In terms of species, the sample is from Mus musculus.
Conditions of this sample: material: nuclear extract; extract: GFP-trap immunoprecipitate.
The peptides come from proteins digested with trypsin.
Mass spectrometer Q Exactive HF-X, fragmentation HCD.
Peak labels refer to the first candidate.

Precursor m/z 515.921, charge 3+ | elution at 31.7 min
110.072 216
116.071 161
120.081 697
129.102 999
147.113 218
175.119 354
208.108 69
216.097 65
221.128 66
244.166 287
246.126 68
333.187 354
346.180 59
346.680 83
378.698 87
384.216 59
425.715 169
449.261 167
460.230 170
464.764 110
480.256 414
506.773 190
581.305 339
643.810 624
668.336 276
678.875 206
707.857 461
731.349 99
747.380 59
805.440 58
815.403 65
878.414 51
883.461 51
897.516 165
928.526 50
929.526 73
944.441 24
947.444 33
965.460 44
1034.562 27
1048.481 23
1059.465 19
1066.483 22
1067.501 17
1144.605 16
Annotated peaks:
175.119 → y1
333.187 → y3
480.256 → y4
581.305 → y5
668.336 → y6
815.403 → y7
944.441 → y8
1059.465 → y9
643.810 → y11^2
707.857 → y12^2
731.349 → b6
878.414 → b7
965.460 → b8
947.444 → b8-18
1048.481 → b9-18
120.081 → immonium F
Match: MKARDEFSTFGTR
Probability: 0.99
Competing matches: -
Modified residues: none
Formula: C66H104N20O21S
Theoretical neutral mass: 1544.7406 Da
Share of listed intensity explained: 49%
Backbone bonds with an ion: 10 of 12
Species: Mus musculus
Residues the ladder does not order: A3-R4, G11-T12